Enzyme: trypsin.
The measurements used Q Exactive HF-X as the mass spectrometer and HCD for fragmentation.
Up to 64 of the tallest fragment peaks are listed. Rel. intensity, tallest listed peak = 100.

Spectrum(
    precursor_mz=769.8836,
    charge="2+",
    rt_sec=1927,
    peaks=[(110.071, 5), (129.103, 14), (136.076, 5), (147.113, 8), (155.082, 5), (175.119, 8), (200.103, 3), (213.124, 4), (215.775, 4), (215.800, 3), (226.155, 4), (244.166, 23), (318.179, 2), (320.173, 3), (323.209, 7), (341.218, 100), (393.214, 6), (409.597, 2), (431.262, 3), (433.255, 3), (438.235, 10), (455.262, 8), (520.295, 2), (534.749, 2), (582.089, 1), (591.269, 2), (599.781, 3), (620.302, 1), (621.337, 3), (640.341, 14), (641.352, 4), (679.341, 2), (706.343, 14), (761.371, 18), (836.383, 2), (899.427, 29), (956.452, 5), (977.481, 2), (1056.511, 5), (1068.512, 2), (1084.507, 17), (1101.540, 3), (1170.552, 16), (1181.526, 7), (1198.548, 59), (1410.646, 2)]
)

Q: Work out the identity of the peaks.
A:
147.113	y1 +K
244.166	y2 +P
341.218	y3 +P
455.262	y4 +N
640.341	y6 +GQ
320.173	b2 +RY
433.255	b3 +L
520.295	b4 +S
621.337	b5 +T
899.427	b7 +YD
956.452	b8 +G
1084.507	b9 +Q
1198.548	b10 +N
599.781	b10^2
129.103	y1-H2O
226.155	y2-H2O
323.209	y3-H2O
438.235	y4-NH3
1181.526	b10-NH3
591.269	b10-NH3^2
1056.511	a9
1170.552	a10
761.371	parent-NH3^2
136.076	imm Y

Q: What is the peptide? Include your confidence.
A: RYLSTYDGQNPPK 0.99

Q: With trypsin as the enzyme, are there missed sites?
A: 1 skipped, after R1.

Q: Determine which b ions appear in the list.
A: b2, b3, b4, b5, b7, b8, b9 and b10.

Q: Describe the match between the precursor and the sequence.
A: m/z calculated: 769.8835. Resulting error: +0.1 ppm.